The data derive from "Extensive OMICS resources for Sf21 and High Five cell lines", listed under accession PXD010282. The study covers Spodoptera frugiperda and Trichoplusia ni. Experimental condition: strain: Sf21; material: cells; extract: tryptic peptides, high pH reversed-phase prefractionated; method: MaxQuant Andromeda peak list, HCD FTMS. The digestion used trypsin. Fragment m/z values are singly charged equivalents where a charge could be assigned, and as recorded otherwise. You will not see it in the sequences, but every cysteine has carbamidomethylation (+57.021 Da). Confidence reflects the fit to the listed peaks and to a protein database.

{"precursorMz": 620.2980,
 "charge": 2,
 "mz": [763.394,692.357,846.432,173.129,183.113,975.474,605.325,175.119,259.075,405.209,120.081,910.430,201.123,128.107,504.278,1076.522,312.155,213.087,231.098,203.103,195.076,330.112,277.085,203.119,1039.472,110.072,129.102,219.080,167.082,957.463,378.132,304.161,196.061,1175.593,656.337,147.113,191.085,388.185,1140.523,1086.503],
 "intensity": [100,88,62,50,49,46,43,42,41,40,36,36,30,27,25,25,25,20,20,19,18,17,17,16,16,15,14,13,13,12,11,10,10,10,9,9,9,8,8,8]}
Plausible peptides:
  VTEM[Oxidation]ASTVTER, probability 99%
Chemical formula: C49H86N14O21S
Precursor error: +0.1 ppm
Precursor neutral mass: 1238.581 Da
Order not shown by the fragments: none
Marked peaks: 763.394 = y7, 692.357 = y6, 846.432 = y8-CH4SO, 173.129 = a2, 183.113 = b2-H2O, 975.474 = y9-CH4SO, 605.325 = y5, 175.119 = y1, 259.075 = int. EM[Oxidation]-H2O, 405.209 = y3, 910.430 = y8, 201.123 = b2, 504.278 = y4, 1076.522 = y10-CH4SO, 312.155 = b3-H2O, 213.087 = int. TE-H2O, 231.098 = int. TE, 203.103 = int. TE-CO, 277.085 = int. EM[Oxidation], 1039.472 = y9, 219.080 = int. M[Oxidation]A, 378.132 = int. TEM[Oxidation], 304.161 = y2, 191.085 = int. M[Oxidation]A-CO, 388.185 = y3-NH3, 1140.523 = y10